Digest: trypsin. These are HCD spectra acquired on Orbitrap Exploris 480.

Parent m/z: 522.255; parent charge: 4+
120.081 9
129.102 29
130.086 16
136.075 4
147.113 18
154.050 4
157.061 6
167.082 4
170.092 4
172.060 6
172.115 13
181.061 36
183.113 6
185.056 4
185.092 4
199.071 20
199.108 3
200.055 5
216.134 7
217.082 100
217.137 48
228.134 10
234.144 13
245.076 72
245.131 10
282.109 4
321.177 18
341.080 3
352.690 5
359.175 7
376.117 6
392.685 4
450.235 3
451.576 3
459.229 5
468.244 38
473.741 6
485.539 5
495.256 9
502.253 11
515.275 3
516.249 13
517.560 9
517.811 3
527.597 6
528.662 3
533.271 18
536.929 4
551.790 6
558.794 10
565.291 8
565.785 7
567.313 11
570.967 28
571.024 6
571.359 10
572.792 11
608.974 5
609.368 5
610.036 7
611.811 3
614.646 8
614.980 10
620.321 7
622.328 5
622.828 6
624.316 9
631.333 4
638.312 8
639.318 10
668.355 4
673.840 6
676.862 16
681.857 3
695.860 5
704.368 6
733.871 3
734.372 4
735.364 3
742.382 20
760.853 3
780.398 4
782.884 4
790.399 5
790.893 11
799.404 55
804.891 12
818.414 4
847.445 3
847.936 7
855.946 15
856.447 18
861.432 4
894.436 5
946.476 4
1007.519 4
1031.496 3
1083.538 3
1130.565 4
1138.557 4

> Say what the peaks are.
147.113 is y1, 234.144 is y2, 321.177 is y3, 468.244 is y4, 567.313 is y5, 704.368 is y6, 352.690 is y6^2+, 818.414 is y7, 946.476 is y9, 473.741 is y9^2+, 1083.538 is y10, 620.321 is y11^2+, 676.862 is y12^2+, 451.576 is y12^3+, 742.382 is y13^2+, 495.256 is y13^3+, 799.404 is y14^2+, 533.271 is y14^3+, 855.946 is y15^2+, 570.967 is y15^3+, 614.646 is y16^3+, 245.076 is b2, 376.117 is b3, 129.102 is y1-18, 130.086 is y1-17, 216.134 is y2-18, 450.235 is y4-18, 611.811 is y11-17^2+, 668.355 is y12-17^2+, 733.871 is y13-17^2+, 790.399 is y14-18^2+, 790.893 is y14-17^2+, 217.082 is a2, 217.137 is internal ML-28, 228.134 is internal LN, 245.131 is internal ML, 359.175 is internal MLN, 515.275 is internal NMIR, 120.081 is imm F, 614.980 is y16^3+ iso1, 734.372 is y13-17^2+ iso1, 856.447 is y15^2+ iso1

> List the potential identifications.
DEMLNMIRHGANHVFSSK (99%)

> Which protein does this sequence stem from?
Chromatin-remodeling complex ATPase chain Iswi isoform X1 (LOC113508326, A0A7E5X3T9), residues 600 to 617.

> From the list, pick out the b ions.
b2 and b3.